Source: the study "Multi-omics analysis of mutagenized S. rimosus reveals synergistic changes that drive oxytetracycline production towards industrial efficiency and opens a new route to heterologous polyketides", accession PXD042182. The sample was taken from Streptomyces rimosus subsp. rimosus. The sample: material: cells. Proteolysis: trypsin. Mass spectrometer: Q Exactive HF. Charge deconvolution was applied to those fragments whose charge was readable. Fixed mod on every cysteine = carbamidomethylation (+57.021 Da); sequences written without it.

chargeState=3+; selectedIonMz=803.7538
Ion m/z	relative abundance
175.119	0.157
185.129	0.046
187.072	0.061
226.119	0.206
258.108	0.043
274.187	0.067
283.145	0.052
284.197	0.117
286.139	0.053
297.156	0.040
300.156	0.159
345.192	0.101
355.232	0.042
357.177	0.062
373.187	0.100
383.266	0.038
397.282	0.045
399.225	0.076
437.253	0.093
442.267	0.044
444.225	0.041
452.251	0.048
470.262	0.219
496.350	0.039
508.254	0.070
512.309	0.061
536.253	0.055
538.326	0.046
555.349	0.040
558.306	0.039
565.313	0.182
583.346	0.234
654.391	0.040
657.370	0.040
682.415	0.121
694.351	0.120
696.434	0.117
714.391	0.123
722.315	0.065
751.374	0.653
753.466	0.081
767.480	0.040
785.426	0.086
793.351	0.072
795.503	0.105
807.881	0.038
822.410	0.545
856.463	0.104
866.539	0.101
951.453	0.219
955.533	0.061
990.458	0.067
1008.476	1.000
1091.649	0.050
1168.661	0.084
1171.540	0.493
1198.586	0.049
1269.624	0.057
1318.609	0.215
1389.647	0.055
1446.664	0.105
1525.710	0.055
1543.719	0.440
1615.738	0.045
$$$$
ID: LADLGILVAPGAFYGEAGEQYVR, 0.99
Chemical formula: C111H169N27O33 | Error: +0.8 ppm | Matched intensity: 81% | Backbone bonds with an ion: 20 of 22 | Protein match: LL-diaminopimelate aminotransferase (dapL1, A0ABY3YSN7) | Residues: 319-341 | Organism: Streptomyces rimosus
Fragment matches:
- y_1, 175.119
- y_2, 274.187
- y_3, 437.253
- y_4, 565.313
- y_5, 694.351
- y_6, 751.374
- y_7, 822.410
- y_8, 951.453
- y_9, 1008.476
- y_10, 1171.540
- y_11, 1318.609
- y_12, 1389.647
- y_13, 1446.664
- y_14, 1543.719
- y_15^2, 807.881
- b_2, 185.129
- b_3, 300.156
- b_5, 470.262
- b_6, 583.346
- b_7, 696.434
- b_8, 795.503
- b_9, 866.539
- b_12, 1091.649
- y_9-H2O, 990.458
- y_14-H2O, 1525.710
- b_5-H2O, 452.251
- a_5, 442.267
- a_6, 555.349
- internal-AD, 187.072
- internal-APG, 226.119
- internal-EQ, 258.108
- internal-LGI, 284.197
- internal-DLG, 286.139
- internal-APGA, 297.156
- internal-ADLG, 357.177
- internal-PGAF, 373.187
- internal-GILV, 383.266
- internal-LGIL, 397.282
- internal-DLGI, 399.225
- internal-PGAFY, 536.253